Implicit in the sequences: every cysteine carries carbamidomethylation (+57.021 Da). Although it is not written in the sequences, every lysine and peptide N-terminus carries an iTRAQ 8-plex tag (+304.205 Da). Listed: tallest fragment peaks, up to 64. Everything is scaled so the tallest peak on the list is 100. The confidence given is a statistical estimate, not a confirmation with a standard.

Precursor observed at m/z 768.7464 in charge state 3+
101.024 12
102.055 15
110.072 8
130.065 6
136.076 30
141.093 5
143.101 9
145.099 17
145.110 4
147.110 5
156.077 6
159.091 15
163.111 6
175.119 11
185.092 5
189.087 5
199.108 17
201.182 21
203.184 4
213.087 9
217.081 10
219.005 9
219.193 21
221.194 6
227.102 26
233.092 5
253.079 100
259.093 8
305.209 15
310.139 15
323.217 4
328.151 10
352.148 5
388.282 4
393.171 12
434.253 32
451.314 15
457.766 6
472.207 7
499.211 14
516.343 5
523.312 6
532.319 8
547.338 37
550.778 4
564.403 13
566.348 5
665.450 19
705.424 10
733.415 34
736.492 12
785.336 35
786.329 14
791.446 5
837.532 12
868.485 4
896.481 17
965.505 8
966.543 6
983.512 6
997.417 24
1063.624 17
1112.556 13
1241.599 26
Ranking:
1. ELWYSEEPETATKL: high
Modifications: only the fixed ones
Elemental formula: C91[13C]14H162N22[15N]2O33
Calculated monoisotopic mass: 2303.2147 Da
Intensity explained: 43%
Bonds covered: 11 of 13
Cleavage: one end was not made by the enzyme
What each peak is: 102.055 is imm E | 136.076 is imm Y | 159.091 is imm W | 305.209 is tag ion | 310.139 is PET-H2O internal | 328.151 is PET internal | 434.253 is b1 | 523.312 is y7-H2O²⁺ | 532.319 is y7²⁺ | 547.338 is b2 | 564.403 is y2 | 665.450 is y3 | 705.424 is a3 | 733.415 is b3 | 736.492 is y4 | 837.532 is y5 | 868.485 is a4 | 896.481 is b4 | 965.505 is b5-H2O | 983.512 is b5 | 1063.624 is y7 | 1112.556 is b6 | 1241.599 is b7

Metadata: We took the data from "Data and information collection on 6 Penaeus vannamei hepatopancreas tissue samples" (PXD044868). Organism: Penaeus vannamei. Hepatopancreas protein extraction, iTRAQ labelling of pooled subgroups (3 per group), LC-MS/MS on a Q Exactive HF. The protein sample was treated with trypsin for digestion. These spectra were measured on Q Exactive HF.